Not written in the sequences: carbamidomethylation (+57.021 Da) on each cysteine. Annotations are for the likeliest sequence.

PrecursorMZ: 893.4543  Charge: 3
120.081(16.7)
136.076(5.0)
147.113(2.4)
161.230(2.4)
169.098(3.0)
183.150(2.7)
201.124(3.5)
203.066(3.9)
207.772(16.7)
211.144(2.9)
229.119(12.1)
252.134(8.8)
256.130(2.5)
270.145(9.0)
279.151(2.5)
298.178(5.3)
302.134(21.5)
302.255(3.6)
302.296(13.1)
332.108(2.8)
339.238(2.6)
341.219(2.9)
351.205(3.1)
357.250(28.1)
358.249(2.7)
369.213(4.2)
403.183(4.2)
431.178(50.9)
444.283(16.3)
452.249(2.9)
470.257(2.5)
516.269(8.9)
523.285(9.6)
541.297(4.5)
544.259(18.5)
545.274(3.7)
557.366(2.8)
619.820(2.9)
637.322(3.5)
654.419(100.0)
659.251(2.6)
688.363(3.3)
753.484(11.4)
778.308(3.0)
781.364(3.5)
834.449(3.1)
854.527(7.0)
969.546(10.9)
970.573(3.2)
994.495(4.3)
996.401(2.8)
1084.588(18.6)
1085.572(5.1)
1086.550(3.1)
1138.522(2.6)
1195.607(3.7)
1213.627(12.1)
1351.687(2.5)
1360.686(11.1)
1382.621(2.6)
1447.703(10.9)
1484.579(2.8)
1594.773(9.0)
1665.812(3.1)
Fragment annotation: 147.113 y1 +K, 357.250 y3 +PL, 444.283 y4 +S, 557.366 y5 +L, 654.419 y6 +P, 753.484 y7 +V, 854.527 y8 +T, 969.546 y9 +D, 1084.588 y10 +D, 1213.627 y11 +E, 1360.686 y12 +F, 1447.703 y13 +S, 1665.812 y15 +AF, 203.066 b2 +SD, 302.134 b3 +V, 431.178 b4 +E, 544.259 b5 +I, 1594.773 b15, 339.238 y3-H2O, 1195.607 y11-H2O, 403.183 a4, 516.269 a5, 169.098 internal PA, 183.150 internal IP-CO, 201.124 internal TV, 211.144 internal IP, 229.119 internal VE, 252.134 internal PAT-H2O, 270.145 internal PAT, 298.178 internal TVP, 332.108 internal DDT, 369.213 internal PATV, 470.257 internal PATVT, 541.297 internal PATVTA, 120.081 immonium F
ID: SDVEIPATVTAFSFEDDTVPLSPLK
Certainty: 0.99
Could also be: none
Formula: C121H188N26O42; Monoisotopic mass: 2677.3374 Da; Intensity explained: 78%; Backbone bonds with an ion: 17 of 24; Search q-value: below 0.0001; Measured neutral mass: 2677.341 Da

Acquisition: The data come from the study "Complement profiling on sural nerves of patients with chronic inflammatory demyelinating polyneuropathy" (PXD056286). Material from Homo sapiens was analysed. The sample: material: sural nerve. Proteins were digested with trypsin. Fragmentation: HCD; instrument: Q Exactive HF.